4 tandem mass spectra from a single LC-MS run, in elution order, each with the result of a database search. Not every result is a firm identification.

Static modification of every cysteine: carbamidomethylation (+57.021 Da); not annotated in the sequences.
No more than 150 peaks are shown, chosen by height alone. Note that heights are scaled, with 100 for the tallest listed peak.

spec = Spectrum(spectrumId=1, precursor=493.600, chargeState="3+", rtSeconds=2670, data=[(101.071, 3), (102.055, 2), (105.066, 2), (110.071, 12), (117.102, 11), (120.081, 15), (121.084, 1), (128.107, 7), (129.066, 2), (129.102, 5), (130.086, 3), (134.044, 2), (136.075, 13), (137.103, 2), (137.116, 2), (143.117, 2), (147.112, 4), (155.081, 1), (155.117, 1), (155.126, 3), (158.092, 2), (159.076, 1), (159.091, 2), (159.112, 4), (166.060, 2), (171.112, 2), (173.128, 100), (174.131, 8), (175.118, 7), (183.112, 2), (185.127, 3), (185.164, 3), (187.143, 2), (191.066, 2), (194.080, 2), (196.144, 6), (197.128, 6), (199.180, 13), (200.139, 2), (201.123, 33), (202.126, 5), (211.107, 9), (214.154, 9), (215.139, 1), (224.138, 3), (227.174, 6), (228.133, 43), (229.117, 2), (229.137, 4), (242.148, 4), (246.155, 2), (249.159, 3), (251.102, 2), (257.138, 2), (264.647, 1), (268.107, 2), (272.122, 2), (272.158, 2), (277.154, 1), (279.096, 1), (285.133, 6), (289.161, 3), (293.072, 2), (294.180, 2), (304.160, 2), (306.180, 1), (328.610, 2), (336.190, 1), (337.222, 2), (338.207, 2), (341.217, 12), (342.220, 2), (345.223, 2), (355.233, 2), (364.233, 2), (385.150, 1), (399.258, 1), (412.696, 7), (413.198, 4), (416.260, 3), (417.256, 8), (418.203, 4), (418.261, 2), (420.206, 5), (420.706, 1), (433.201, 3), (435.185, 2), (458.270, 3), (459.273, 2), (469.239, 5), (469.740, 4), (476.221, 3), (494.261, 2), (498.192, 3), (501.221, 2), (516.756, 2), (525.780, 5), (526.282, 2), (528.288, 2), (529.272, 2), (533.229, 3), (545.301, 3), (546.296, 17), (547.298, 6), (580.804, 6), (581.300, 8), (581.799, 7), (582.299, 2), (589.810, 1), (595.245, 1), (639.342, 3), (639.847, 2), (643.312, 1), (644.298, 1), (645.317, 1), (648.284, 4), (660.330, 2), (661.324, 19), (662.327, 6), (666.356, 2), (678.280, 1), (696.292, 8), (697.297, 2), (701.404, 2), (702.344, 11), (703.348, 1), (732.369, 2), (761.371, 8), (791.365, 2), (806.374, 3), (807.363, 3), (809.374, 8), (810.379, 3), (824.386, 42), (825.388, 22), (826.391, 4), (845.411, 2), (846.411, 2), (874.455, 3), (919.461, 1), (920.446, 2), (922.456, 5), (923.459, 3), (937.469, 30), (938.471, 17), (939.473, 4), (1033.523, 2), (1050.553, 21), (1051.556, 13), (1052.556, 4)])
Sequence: SLVQIIYDENRK at M+1
Confidence in the match: 55%
Could also be: SIVQ[+0.9840]IIYDENRK, probability 30%
Neutral mass: 1477.778 Da (M+1 peak)
Explained peaks (first sequence): 101.071 = imm(Q); 102.055 = imm(E); 129.102 = y_1-H2O; 130.086 = y_1-NH3; 136.075 = imm(Y); 147.112 = y_1; 173.128 = a_2; 174.131 = a_2 isotope; 183.112 = b_2-H2O; 199.180 = internal II-CO; 200.139 = internal VQ-CO; 201.123 = b_2; 202.126 = b_2 isotope; 214.154 = internal QI-CO; 227.174 = internal II; 228.133 = internal VQ; 229.137 = internal VQ isotope; 242.148 = internal QI; 249.159 = internal IY-CO; 251.102 = internal YD-CO; 264.647 = y_4-H2O²⁺; 277.154 = internal IY; 279.096 = internal YD; 341.217 = internal LVQ; 342.220 = internal LVQ isotope; 355.233 = internal QII; 412.696 = y_6²⁺; 413.198 = y_6²⁺ isotope; 417.256 = y_3; 418.261 = y_3 isotope; 469.239 = y_7²⁺; 469.740 = y_7²⁺ isotope; 525.780 = y_8²⁺; 526.282 = y_8²⁺ isotope; 528.288 = y_4-H2O; 529.272 = y_4-NH3; 546.296 = y_4; 547.298 = y_4 isotope; 580.804 = y_9-H2O²⁺; 581.300 = y_9-NH3²⁺; 581.799 = y_9-NH3²⁺ isotope; 582.299 = y_9-NH3²⁺ 2nd isotope; 589.810 = y_9²⁺; 639.342 = y_10²⁺; 639.847 = y_10²⁺ isotope; 643.312 = y_5-H2O; 644.298 = y_5-NH3; 661.324 = y_5; 662.327 = y_5 isotope; 806.374 = y_6-H2O; 807.363 = y_6-NH3; 824.386 = y_6; 825.388 = y_6 isotope; 826.391 = y_6 2nd isotope; 919.461 = y_7-H2O; 920.446 = y_7-NH3; 937.469 = y_7; 938.471 = y_7 isotope; 939.473 = y_7 2nd isotope; 1033.523 = y_8-NH3; 1050.553 = y_8; 1051.556 = y_8 isotope; 1052.556 = y_8 2nd isotope

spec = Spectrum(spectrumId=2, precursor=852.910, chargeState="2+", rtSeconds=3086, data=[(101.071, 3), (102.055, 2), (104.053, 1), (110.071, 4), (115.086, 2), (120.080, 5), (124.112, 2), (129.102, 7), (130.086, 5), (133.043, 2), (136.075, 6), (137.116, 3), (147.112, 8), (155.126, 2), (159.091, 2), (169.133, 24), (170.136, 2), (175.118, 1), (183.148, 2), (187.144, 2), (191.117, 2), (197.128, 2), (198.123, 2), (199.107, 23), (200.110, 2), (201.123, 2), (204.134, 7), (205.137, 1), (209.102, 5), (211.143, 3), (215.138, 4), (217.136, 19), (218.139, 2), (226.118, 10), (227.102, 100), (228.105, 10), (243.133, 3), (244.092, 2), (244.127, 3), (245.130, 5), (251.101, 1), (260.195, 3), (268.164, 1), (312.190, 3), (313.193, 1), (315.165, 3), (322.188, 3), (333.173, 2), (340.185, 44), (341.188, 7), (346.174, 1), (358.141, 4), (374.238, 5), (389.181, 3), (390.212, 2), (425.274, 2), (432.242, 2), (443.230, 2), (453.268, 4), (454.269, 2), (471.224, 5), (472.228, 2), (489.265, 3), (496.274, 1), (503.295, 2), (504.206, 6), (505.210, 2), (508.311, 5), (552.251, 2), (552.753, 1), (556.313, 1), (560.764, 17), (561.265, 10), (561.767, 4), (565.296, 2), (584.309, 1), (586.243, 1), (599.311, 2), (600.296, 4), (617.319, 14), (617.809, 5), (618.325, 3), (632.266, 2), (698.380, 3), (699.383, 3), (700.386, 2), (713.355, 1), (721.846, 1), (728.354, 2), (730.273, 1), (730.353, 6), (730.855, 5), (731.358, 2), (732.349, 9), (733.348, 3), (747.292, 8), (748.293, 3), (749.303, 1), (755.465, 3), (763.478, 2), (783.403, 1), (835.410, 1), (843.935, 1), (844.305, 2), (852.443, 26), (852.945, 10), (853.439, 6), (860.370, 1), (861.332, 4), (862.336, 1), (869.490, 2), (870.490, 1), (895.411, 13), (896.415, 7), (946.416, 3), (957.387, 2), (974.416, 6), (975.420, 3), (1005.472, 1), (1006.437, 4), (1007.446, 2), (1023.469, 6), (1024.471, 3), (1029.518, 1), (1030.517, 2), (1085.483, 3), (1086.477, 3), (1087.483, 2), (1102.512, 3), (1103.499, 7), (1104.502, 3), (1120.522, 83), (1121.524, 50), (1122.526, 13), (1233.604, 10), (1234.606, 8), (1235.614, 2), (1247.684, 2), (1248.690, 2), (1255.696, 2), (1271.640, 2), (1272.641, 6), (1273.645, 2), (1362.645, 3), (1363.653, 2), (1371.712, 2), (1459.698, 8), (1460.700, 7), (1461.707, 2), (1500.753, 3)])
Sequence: LMPELPQYDQDNLK at M+1
Confidence in the match: 90%
Chemical formula: C75H118N18O25S; Explained intensity: 55%; Protein: E3 ubiquitin-protein ligase listerin (LTN1, O94822); Neutral mass: 1703.805 Da (M+1 peak)
Explained peaks: 101.071 = imm(Q); 102.055 = imm(E); 104.053 = imm(M); 129.102 = y_1-H2O; 130.086 = y_1-NH3; 136.075 = imm(Y); 147.112 = y_1; 217.136 = a_2; 218.139 = a_2 isotope; 245.130 = b_2; 260.195 = y_2; 340.185 = internal PEL; 341.188 = internal PEL isotope; 358.141 = internal MPE; 374.238 = y_3; 389.181 = internal PQY; 443.230 = a_4; 471.224 = b_4; 472.228 = b_4 isotope; 489.265 = y_4; 504.206 = internal PQYD; 505.210 = internal PQYD isotope; 552.251 = y_9-NH3²⁺; 552.753 = y_9-NH3²⁺ isotope; 556.313 = a_5; 560.764 = y_9²⁺; 561.265 = y_9²⁺ isotope; 561.767 = y_9²⁺ 2nd isotope; 565.296 = internal PELPQ; 584.309 = b_5; 599.311 = y_5-H2O; 600.296 = y_5-NH3; 617.319 = y_5; 618.325 = y_5 isotope; 632.266 = internal PQYDQ; 721.846 = y_12-NH3²⁺; 728.354 = internal PELPQY; 730.353 = y_12²⁺; 730.855 = y_12²⁺ isotope; 731.358 = y_12²⁺ 2nd isotope; 732.349 = y_6; 733.348 = y_6 isotope; 747.292 = internal PQYDQD; 748.293 = internal PQYDQD isotope; 749.303 = internal PQYDQD 2nd isotope; 895.411 = y_7; 896.415 = y_7 isotope; 1006.437 = y_8-NH3; 1007.446 = y_8-NH3 isotope; 1023.469 = y_8; 1024.471 = y_8 isotope; 1102.512 = y_9-H2O; 1103.499 = y_9-NH3; 1104.502 = y_9-NH3 isotope; 1120.522 = y_9; 1121.524 = y_9 isotope; 1122.526 = y_9 2nd isotope; 1233.604 = y_10; 1234.606 = y_10 isotope; 1235.614 = y_10 2nd isotope; 1362.645 = y_11; 1363.653 = y_11 isotope; 1459.698 = y_12; 1460.700 = y_12 isotope; 1461.707 = y_12 2nd isotope

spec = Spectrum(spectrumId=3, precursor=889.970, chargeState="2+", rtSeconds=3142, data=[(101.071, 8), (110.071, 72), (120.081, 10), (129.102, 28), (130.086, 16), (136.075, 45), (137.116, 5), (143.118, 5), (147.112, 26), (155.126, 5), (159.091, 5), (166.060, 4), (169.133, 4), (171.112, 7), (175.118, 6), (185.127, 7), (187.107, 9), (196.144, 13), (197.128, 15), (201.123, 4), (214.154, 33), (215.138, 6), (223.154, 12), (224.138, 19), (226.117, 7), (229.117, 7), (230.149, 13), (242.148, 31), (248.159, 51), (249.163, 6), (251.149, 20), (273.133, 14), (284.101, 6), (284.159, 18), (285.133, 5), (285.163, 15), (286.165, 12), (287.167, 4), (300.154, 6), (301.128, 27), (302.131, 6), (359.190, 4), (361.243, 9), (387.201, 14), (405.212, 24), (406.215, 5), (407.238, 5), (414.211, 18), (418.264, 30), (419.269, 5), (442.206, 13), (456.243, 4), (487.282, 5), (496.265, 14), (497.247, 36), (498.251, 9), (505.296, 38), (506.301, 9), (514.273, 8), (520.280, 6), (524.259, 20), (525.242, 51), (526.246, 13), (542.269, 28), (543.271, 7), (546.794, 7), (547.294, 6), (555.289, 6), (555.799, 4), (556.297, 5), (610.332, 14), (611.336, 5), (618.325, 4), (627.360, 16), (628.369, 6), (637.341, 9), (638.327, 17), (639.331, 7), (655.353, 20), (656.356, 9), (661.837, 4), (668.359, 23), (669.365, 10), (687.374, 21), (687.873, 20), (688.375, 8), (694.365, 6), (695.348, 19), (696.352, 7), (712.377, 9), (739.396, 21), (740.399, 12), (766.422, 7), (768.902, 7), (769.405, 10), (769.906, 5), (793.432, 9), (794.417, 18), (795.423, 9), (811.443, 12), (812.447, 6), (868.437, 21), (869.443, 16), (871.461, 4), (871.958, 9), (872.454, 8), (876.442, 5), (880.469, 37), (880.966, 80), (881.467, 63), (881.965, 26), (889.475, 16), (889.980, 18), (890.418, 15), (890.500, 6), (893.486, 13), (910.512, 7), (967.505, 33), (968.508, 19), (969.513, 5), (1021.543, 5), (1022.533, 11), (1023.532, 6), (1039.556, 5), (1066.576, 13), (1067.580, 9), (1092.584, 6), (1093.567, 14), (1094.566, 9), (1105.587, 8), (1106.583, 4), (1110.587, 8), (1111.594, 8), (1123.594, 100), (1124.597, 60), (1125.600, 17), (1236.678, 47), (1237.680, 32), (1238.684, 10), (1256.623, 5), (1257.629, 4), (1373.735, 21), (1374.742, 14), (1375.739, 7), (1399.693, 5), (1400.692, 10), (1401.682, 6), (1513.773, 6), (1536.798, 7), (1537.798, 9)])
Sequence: QLYHLGVVEAYSGLTK at M+1
Confidence in the match: 90%
Chemical formula: C82H128N20O24; Explained intensity: 87%; Protein: ATP-dependent RNA helicase A (DHX9, Q08211); Neutral mass: 1777.925 Da (M+1 peak)
Explained peaks: 101.071 = a_1; 110.071 = imm(H); 129.102 = y_1-H2O; 130.086 = y_1-NH3; 136.075 = imm(Y); 143.118 = internal LG-CO; 147.112 = y_1; 171.112 = internal LG; 197.128 = internal LT-H2O; 201.123 = internal VE-CO; 214.154 = a_2; 215.138 = internal LT; 223.154 = internal HL-CO; 224.138 = b_2-H2O; 229.117 = internal VE; 230.149 = y_2-H2O; 242.148 = b_2; 248.159 = y_2; 249.163 = y_2 isotope; 251.149 = internal HL; 273.133 = internal YH-CO; 300.154 = internal VEA; 301.128 = internal YH; 302.131 = internal YH isotope; 359.190 = internal SGLT; 361.243 = y_3; 387.201 = b_3-H2O; 405.212 = b_3; 406.215 = b_3 isotope; 407.238 = internal HLGV; 414.211 = internal LYH; 418.264 = y_4; 419.269 = y_4 isotope; 487.282 = y_5-H2O; 505.296 = y_5; 506.301 = y_5 isotope; 514.273 = a_4; 520.280 = b_9²⁺; 524.259 = b_4-H2O; 525.242 = b_4-NH3; 526.246 = b_4-NH3 isotope; 542.269 = b_4; 543.271 = b_4 isotope; 546.794 = b_10-H2O²⁺; 547.294 = b_10-H2O²⁺ isotope; 555.799 = b_10²⁺; 556.297 = b_10²⁺ isotope; 610.332 = y_12-NH3²⁺; 627.360 = a_5; 628.369 = a_5 isotope; 638.327 = b_5-NH3; 639.331 = b_5-NH3 isotope; 655.353 = b_5; 656.356 = b_5 isotope; 668.359 = y_6; 669.365 = y_6 isotope; 687.374 = y_13²⁺; 687.873 = y_13²⁺ isotope; 688.375 = y_13²⁺ 2nd isotope; 694.365 = b_6-H2O; 695.348 = b_6-NH3; 696.352 = b_6-NH3 isotope; 712.377 = b_6; 739.396 = y_7; 740.399 = y_7 isotope; 768.902 = y_14²⁺; 769.405 = y_14²⁺ isotope; 769.906 = y_14²⁺ 2nd isotope; 793.432 = b_7-H2O; 794.417 = b_7-NH3; 795.423 = b_7-NH3 isotope; 811.443 = b_7; 812.447 = b_7 isotope; 868.437 = y_8; 869.443 = y_8 isotope; 880.469 = precursor-H2O²⁺; 880.966 = precursor-NH3²⁺; 881.467 = precursor-NH3²⁺ isotope; 881.965 = precursor-NH3²⁺ 2nd isotope; 889.475 = precursor²⁺; 889.980 = precursor²⁺ isotope; 893.486 = b_8-NH3; 910.512 = b_8; 967.505 = y_9; 968.508 = y_9 isotope; 969.513 = y_9 2nd isotope; 1021.543 = b_9-H2O; 1022.533 = b_9-NH3; 1023.532 = b_9-NH3 isotope; 1039.556 = b_9; 1066.576 = y_10; 1067.580 = y_10 isotope; 1092.584 = b_10-H2O; 1093.567 = b_10-NH3; 1094.566 = b_10-NH3 isotope; 1105.587 = y_11-H2O; 1106.583 = y_11-H2O isotope; 1110.587 = b_10; 1111.594 = b_10 isotope; 1123.594 = y_11; 1124.597 = y_11 isotope; 1125.600 = y_11 2nd isotope; 1236.678 = y_12; 1237.680 = y_12 isotope; 1238.684 = y_12 2nd isotope; 1256.623 = b_11-NH3; 1257.629 = b_11-NH3 isotope; 1373.735 = y_13; 1374.742 = y_13 isotope; 1375.739 = y_13 2nd isotope; 1399.693 = b_13-H2O; 1400.692 = b_13-H2O isotope; 1513.773 = b_14-NH3; 1536.798 = y_14; 1537.798 = y_14 isotope

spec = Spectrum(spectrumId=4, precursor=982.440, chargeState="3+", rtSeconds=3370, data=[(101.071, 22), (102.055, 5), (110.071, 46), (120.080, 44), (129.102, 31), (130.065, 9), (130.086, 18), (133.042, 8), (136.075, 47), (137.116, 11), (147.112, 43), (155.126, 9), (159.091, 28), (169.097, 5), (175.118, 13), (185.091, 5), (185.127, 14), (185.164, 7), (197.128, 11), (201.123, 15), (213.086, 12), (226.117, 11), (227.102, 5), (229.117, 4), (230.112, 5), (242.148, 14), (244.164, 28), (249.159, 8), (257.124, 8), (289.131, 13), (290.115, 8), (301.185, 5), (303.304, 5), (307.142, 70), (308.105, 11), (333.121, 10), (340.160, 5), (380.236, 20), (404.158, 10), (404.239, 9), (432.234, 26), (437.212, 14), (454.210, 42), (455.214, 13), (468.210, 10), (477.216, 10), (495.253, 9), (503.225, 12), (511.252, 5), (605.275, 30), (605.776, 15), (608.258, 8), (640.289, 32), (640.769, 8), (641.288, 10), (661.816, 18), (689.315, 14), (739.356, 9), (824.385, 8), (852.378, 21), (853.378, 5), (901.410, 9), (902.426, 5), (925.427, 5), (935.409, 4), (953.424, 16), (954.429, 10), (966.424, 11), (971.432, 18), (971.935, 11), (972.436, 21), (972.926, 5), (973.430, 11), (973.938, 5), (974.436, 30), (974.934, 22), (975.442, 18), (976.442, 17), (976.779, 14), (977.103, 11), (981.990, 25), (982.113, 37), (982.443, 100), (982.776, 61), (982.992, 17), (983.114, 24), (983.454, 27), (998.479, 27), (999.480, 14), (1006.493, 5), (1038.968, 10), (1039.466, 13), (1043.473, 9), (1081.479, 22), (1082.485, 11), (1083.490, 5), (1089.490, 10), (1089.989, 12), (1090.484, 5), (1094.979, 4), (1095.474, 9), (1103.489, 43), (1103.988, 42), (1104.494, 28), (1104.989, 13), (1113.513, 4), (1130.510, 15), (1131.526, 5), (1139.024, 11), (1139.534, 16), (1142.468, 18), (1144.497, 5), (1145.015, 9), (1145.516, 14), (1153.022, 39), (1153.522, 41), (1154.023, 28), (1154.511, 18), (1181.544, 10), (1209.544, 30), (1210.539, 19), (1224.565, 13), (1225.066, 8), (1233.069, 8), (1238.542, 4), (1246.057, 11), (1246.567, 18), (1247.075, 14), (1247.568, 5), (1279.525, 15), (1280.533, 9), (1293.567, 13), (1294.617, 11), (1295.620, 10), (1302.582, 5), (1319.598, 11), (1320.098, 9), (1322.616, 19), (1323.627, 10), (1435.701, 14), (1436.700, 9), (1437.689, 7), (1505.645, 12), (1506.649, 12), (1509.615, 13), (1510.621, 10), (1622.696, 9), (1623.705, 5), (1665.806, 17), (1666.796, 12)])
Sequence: RQFPCYTQQILTEHCNEVWFCK at M+1
Confidence in the match: 90%
Chemical formula: C130H190N36O37S3; Explained intensity: 66%; Protein: WD repeat-containing protein 26 (WDR26, Q9H7D7); Neutral mass: 2944.298 Da (M+1 peak)
Explained peaks: 101.071 = imm(Q); 102.055 = imm(E); 110.071 = imm(H); 120.080 = imm(F); 129.102 = y_1-H2O; 130.086 = y_1-NH3; 133.042 = imm(C(cam)); 136.075 = imm(Y); 147.112 = y_1; 159.091 = imm(W); 201.123 = internal EV-CO; 229.117 = internal EV; 230.112 = internal TQ; 242.148 = internal QI; 257.124 = internal QQ; 289.131 = y_2-H2O; 290.115 = y_2-NH3; 307.142 = y_2; 308.105 = internal FC; 404.239 = a_3; 432.234 = b_3; 454.210 = y_3; 455.214 = y_3 isotope; 468.210 = b_7-H2O²⁺; 477.216 = b_7²⁺; 605.275 = b_9²⁺; 605.776 = b_9²⁺ isotope; 640.289 = y_4; 641.288 = y_4 isotope; 661.816 = b_10²⁺; 689.315 = b_5; 739.356 = y_5; 824.385 = a_6; 852.378 = b_6; 853.378 = b_6 isotope; 925.427 = a_7; 935.409 = b_7-H2O; 953.424 = b_7; 954.429 = b_7 isotope; 982.113 = precursor³⁺; 982.443 = precursor³⁺ isotope; 982.776 = precursor³⁺ 2nd isotope; 983.114 = precursor³⁺ 3rd isotope; 1038.968 = b_16²⁺; 1039.466 = b_16²⁺ isotope; 1081.479 = b_8; 1082.485 = b_8 isotope; 1083.490 = b_8 2nd isotope; 1094.979 = b_17-NH3²⁺; 1095.474 = b_17-NH3²⁺ isotope; 1103.489 = b_17²⁺; 1103.988 = b_17²⁺ isotope; 1104.494 = b_17²⁺ 2nd isotope; 1104.989 = b_17²⁺ 3rd isotope; 1142.468 = y_8; 1153.022 = b_18²⁺; 1153.522 = b_18²⁺ isotope; 1154.023 = b_18²⁺ 2nd isotope; 1181.544 = a_9; 1209.544 = b_9; 1210.539 = b_9 isotope; 1246.057 = b_19²⁺; 1246.567 = b_19²⁺ isotope; 1247.075 = b_19²⁺ 2nd isotope; 1247.568 = b_19²⁺ 3rd isotope; 1279.525 = y_9; 1280.533 = y_9 isotope; 1319.598 = b_20²⁺; 1320.098 = b_20²⁺ isotope; 1322.616 = b_10; 1323.627 = b_10 isotope; 1435.701 = b_11; 1436.700 = b_11 isotope; 1509.615 = y_11; 1510.621 = y_11 isotope; 1622.696 = y_12; 1623.705 = y_12 isotope; 1665.806 = b_13; 1666.796 = b_13 isotope

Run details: Sample source (organism): Homo sapiens. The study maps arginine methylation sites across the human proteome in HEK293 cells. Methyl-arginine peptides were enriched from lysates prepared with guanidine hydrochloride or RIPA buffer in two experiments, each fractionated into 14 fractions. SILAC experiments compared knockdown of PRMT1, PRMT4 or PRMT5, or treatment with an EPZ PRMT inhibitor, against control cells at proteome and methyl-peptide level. Sample details: strain: HEK293; material: cells; extract: total proteome; method: SILAC labelling; fraction: 10. The proteins had been digested by trypsin. Tandem mass spectra were obtained by HCD.